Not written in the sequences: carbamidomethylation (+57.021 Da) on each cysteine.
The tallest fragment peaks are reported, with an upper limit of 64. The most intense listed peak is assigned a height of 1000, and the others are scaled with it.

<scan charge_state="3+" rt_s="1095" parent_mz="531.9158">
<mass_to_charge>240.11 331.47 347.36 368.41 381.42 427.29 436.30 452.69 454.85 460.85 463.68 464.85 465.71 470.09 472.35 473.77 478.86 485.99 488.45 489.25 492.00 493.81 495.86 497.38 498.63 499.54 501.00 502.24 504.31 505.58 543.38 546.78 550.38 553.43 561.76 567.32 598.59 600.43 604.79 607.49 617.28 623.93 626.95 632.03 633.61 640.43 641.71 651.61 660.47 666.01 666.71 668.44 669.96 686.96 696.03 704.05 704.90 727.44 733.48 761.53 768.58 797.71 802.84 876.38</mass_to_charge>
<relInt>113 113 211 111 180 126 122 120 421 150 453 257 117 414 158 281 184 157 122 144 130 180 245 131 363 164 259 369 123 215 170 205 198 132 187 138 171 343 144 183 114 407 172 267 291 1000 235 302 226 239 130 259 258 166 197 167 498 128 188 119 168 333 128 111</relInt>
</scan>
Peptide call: GEKGEPAKEN[Deamidated]GDYAK 90%
Modifications: deamidation on N10
Calculated mass: 1592.7318 Da
Precursor error: -3.9 ppm
Bonds covered: 6 of 14
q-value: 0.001
Order not fixed by the main ion series: G1-E2, G4-P6, A7-E9, G11-D12, Y13-K15
Ion assignments:
| m/z | ion |
|---|---|
| 381.42 | y3 |
| 553.43 | y5 |
| 668.44 | y6 |
| 498.63 | y9++ |
| 640.43 | y12++ |
| 470.09 | y13+++ |
| 607.49 | b12++ |
| 463.68 | y8++ or b9++ |
| 598.59 | b6 or b12-H2O++ |
| 797.71 | b8 or y7 |

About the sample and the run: The sample was sourced from Drosophila melanogaster. S2 cells transfected with kinases, tagged TIM/PER and PRL-1 or PRL-1 dsRNA; copper induction, MG132 and cycloheximide; immunoprecipitation, SDS-PAGE band excision, in-gel digestion; LTQ Orbitrap Elite phosphosite identification (Proteome Discoverer msf results). The digestion used trypsin. Run on LTQ Orbitrap Elite, fragmented with CID. Expect fragment mass errors of up to 0.5 m/z.